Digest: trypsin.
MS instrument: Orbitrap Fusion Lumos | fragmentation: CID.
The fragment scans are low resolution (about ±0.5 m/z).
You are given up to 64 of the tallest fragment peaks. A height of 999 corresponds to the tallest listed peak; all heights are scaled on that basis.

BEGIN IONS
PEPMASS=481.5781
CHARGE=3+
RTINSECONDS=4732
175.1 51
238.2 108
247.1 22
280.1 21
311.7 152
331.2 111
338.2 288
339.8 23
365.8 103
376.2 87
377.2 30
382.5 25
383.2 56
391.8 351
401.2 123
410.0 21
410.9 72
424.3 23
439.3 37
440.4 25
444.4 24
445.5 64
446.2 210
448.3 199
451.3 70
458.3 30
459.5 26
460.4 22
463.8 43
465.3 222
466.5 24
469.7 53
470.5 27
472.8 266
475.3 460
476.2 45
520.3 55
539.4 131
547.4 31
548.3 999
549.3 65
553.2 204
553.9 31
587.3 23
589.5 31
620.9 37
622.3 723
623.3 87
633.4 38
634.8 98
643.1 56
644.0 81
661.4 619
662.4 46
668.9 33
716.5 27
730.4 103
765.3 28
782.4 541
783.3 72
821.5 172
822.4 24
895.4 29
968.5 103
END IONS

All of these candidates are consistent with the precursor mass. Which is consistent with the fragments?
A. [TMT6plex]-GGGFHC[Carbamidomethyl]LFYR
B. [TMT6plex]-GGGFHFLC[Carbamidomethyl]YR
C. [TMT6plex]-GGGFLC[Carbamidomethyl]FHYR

Selected: C, [TMT6plex]-GGGFLC[Carbamidomethyl]FHYR. The matched b and y ions number 8 for A, 9 for B and 17 for C.

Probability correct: 99%
Marked peaks:
b4 548.3
y4 622.3
b5 661.4
y5 782.4
y3 475.3
y5 2+ 391.8
y2 338.2
b8 2+ 553.2
y6 2+ 448.3
b6 821.5
y4 2+ 311.7
b3 401.2
b5 2+ 331.2
y3 2+ 238.2
b7 968.5
b9 2+ 634.8
y4 M+1 623.3
y5 M+1 783.3
b4 M+1 549.3
y1 175.1
b5 M+1 662.4
y3 M+1 476.2
y3-NH3 458.3
y6 895.4
y5-NH3 765.3
b6 M+1 822.4